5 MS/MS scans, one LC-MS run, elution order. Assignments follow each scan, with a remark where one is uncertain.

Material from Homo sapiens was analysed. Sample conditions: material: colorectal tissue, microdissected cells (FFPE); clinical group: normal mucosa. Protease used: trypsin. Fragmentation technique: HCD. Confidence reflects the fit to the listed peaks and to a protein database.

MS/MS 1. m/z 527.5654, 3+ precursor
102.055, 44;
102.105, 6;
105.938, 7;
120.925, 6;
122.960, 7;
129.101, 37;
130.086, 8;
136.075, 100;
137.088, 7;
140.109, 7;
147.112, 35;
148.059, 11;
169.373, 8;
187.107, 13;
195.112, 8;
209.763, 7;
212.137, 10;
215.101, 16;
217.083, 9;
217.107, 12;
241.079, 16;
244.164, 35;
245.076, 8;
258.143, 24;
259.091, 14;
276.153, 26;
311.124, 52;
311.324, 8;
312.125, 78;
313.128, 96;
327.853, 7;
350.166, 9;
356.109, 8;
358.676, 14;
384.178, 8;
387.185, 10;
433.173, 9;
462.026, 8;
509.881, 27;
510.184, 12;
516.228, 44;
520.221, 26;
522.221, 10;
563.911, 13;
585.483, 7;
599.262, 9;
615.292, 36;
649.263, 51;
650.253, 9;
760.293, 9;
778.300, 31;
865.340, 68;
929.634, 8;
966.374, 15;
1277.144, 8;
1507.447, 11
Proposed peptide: KEEEVTSEEDEEK (prob. 99%)
Formula: C63H101N15O32 | Monoisotopic mass: 1579.6737 Da | Precursor mass error: +0.4 ppm | Bond coverage: 10 of 12 | Neutral mass: 1579.674 Da
Annotated peaks: 865.34 = y7, 649.26 = y5, 516.23 = b4, 102.06 = Imm-E, 129.10 = y1-H2O, 615.29 = b5, 147.11 = y1, 778.30 = y6, 276.15 = y2, 520.22 = y4, 258.14 = b2, 966.37 = y8, 358.68 = b6++, 387.19 = b3, 522.22 = b9-H2O++, 760.29 = y6-H2O, 350.17 = b6-NH3++, 433.17 = y7++, 130.09 = y1-NH3

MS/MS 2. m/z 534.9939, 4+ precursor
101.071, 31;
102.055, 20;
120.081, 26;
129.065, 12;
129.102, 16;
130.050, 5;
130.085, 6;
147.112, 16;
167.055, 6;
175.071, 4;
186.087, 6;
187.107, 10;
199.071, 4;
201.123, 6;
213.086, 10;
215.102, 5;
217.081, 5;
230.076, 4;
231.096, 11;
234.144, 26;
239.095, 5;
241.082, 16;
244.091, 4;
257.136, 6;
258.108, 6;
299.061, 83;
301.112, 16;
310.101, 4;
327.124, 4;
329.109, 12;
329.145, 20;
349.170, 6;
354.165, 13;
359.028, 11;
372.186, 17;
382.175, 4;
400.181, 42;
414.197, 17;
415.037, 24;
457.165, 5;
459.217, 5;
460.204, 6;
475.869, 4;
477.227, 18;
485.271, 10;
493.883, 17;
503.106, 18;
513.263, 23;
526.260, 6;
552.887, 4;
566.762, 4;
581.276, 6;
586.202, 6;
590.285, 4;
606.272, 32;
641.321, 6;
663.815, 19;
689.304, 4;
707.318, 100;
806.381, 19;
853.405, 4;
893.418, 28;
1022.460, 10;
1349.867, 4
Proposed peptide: VDNALQSGN[Deamidated]SQESVTEQDSK (prob. 65%) or VDNALQSGNSQ[Deamidated]ESVTEQDSK (prob. 30%)
Neutral mass: 2135.946 Da
Annotated peaks, taking the likeliest candidate: 707.32 = y6, 400.18 = b4, 606.27 = y5, 101.07 = Imm-Q, 893.42 = y8, 234.14 = y2, 513.26 = b5, 329.15 = b3, 102.06 = Imm-E, 806.38 = y7, 477.23 = y4, 372.19 = a4, 414.20 = internal DNAL, 147.11 = y1, 301.11 = internal DNA, 129.10 = y1-H2O, 354.17 = y6++, 231.10 = internal TE, 187.11 = a2, 213.09 = internal TE-H2O, 1022.46 = y9, 485.27 = a5, 349.17 = y3, 186.09 = internal NA, 201.12 = internal VT, 641.32 = b6, 130.09 = y1-NH3, 258.11 = internal QE, 460.20 = y4-NH3, 215.10 = b2, 459.22 = y4-H2O, 217.08 = internal ES, 230.08 = internal DN, 566.76 = y10-H2O++, 244.09 = internal QD, 199.07 = internal ES-H2O, 689.30 = y6-H2O, 382.18 = b4-H2O

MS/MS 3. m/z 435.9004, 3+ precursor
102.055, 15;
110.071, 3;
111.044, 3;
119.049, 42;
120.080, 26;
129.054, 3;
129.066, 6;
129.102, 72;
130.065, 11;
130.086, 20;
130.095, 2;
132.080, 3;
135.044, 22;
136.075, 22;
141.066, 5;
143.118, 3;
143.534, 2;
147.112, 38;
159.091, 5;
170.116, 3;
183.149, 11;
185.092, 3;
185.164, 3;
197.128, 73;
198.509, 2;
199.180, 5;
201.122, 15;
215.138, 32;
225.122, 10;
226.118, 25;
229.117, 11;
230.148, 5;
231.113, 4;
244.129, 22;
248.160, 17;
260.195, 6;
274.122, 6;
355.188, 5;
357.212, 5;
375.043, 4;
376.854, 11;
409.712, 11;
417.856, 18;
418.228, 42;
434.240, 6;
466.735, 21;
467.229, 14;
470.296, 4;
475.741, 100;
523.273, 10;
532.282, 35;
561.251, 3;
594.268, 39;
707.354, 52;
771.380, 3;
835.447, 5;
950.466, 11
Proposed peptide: ELIDKIC[Carbamidomethyl]WTK (prob. 99%)
Formula: C59H96N14O17S | Monoisotopic mass: 1304.6799 Da | Precursor mass error: -0.4 ppm | Bond coverage: 8 of 9 | Neutral mass: 1304.679 Da
Annotated peaks: 475.74 = y7++, 129.10 = y1-H2O, 707.35 = y5, 418.23 = y6++, 594.27 = y4, 147.11 = y1, 532.28 = y8++, 215.14 = a2, 244.13 = internal DK, 466.74 = y7-H2O++, 130.09 = y1-NH3, 248.16 = y2, 201.12 = internal ID-CO, 102.06 = a1, 467.23 = y7-NH3++, 950.47 = y7, 229.12 = internal ID, 409.71 = y6-NH3++, 225.12 = b2-H2O, 523.27 = y8-H2O++, 434.24 = y3, 274.12 = internal IC[Carbamidomethyl], 357.21 = internal IDK, 835.45 = y6, 159.09 = Imm-W, 355.19 = y8+++, 230.15 = y2-H2O, 470.30 = internal LIDK, 561.25 = internal IC[Carbamidomethyl]WT

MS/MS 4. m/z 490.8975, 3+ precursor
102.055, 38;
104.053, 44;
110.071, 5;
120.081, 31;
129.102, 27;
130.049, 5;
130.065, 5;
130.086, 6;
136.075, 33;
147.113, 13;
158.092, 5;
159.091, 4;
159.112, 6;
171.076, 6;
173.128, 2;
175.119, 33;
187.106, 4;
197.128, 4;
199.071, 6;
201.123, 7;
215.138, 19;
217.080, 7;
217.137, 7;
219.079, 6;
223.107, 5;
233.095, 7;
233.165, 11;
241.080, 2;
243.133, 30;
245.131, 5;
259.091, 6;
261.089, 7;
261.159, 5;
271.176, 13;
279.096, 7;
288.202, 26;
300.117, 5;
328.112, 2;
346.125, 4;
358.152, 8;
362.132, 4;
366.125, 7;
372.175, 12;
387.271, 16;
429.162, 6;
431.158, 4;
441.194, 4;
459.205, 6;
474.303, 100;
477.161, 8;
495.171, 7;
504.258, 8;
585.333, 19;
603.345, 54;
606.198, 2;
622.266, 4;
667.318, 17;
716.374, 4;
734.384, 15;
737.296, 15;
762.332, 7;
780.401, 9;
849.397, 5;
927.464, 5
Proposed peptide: LEESYDMESVLR (prob. 99%)
Formula: C62H99N15O24S | Monoisotopic mass: 1469.6708 Da | Precursor mass error: -0.1 ppm | Bond coverage: 10 of 11 | Neutral mass: 1469.671 Da
Annotated peaks: 474.30 = y4, 603.35 = y5, 104.05 = Imm-M, 102.06 = Imm-E, 136.08 = Imm-Y, 175.12 = y1, 243.13 = b2, 288.20 = y2, 215.14 = a2, 585.33 = y5-H2O, 387.27 = y3, 737.30 = b6, 734.38 = y6, 271.18 = y2-NH3, 372.18 = b3, 495.17 = internal ESYD, 233.10 = internal ME-CO, 279.10 = internal YD, 261.09 = internal ME, 217.08 = internal ES, 159.11 = internal SV-CO, 259.09 = internal EE, 459.21 = b4, 199.07 = internal ES-H2O, 158.09 = y1-NH3, 622.27 = b5, 441.19 = b4-H2O, 187.11 = internal SV, 716.37 = y6-H2O, 346.13 = internal EES, 328.11 = internal EES-H2O, 241.08 = internal EE-H2O

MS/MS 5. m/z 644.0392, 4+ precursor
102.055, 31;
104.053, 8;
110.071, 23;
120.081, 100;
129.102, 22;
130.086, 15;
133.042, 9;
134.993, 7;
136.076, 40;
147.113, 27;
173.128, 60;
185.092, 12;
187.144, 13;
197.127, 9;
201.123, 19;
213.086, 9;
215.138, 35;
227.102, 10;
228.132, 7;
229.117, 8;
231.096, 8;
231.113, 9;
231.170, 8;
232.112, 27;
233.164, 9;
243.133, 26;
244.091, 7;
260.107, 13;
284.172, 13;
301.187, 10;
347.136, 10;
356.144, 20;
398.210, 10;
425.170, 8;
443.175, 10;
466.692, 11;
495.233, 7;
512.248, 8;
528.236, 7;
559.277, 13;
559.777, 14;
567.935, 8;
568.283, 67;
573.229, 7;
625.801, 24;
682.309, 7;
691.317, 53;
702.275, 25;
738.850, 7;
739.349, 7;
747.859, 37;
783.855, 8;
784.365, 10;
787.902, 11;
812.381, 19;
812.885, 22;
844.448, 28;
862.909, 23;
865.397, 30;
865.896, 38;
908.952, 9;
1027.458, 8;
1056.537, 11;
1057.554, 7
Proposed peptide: C[Carbamidomethyl]VSPEEFTEIMN[Deamidated]QREQFYHK (prob. 95%)
Formula: C112H165N29O37S2 | Monoisotopic mass: 2572.1363 Da | Precursor mass error: -3.3 ppm | Bond coverage: 12 of 19 | Neutral mass: 2572.128 Da
Annotated peaks: 120.08 = Imm-F, 568.28 = y8++, 691.32 = y10++, 136.08 = Imm-Y, 747.86 = y11++, 215.14 = internal EI-CO, 102.06 = Imm-E, 232.11 = a2, 147.11 = y1, 243.13 = internal EI, 702.28 = b6, 625.80 = y9++, 110.07 = Imm-H, 862.91 = y13++, 129.10 = y1-H2O, 812.89 = y12++ iso1, 356.14 = internal PEE, 812.38 = y12++, 130.09 = y1-NH3, 559.78 = y8-NH3++, 284.17 = y2, 260.11 = b2, 559.28 = y8-H2O++, 185.09 = internal SP, 347.14 = b3, 443.18 = internal SPEE, 227.10 = internal PE, 213.09 = internal TE-H2O, 133.04 = a1, 231.10 = internal TE, 104.05 = Imm-M, 573.23 = b5, 244.09 = internal N[Deamidated]Q, 682.31 = y10-H2O++, 739.35 = y11-NH3++, 738.85 = y11-H2O++